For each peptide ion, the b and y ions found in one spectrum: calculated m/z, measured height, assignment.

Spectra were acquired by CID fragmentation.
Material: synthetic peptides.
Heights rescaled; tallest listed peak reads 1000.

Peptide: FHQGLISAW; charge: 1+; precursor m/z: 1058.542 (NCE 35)
413.193 | 70 b3;
470.215 | 10 b4;
476.250 | 10 y4;
583.299 | 280 b5;
696.383 | 770 b6;
774.414 | 110 y7;
783.415 | 290 b7;
854.452 | 1000 b8;
911.473 | 30 y8

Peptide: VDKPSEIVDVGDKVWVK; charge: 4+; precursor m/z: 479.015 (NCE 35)
215.103 | 70 b2;
328.666 | 35 b6²⁺;
330.216 | 18 y5²⁺;
382.217 | 53 y10³⁺;
385.208 | 70 b7²⁺;
416.240 | 70 y7²⁺;
434.742 | 18 b8²⁺;
461.577 | 35 b13³⁺;
465.774 | 1000 y8²⁺;
492.256 | 175 b9²⁺;
524.287 | 421 y14³⁺;
572.822 | 316 y10²⁺;
629.364 | 140 y11²⁺;
656.325 | 158 b6;
769.409 | 140 b7;
785.927 | 263 y14²⁺;
834.436 | 35 b15²⁺

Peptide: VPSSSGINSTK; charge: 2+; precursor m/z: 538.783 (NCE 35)
197.128 | 40 b2;
284.160 | 10 b3;
335.193 | 10 y3;
371.193 | 10 b4;
440.722 | 20 y9²⁺;
449.235 | 30 y4;
458.225 | 20 b5;
489.249 | 1000 y10²⁺;
515.246 | 10 b6;
562.320 | 10 y5;
619.341 | 50 y6;
706.373 | 50 y7;
742.373 | 10 b8;
793.405 | 60 y8;
880.437 | 170 y9;
977.490 | 30 y10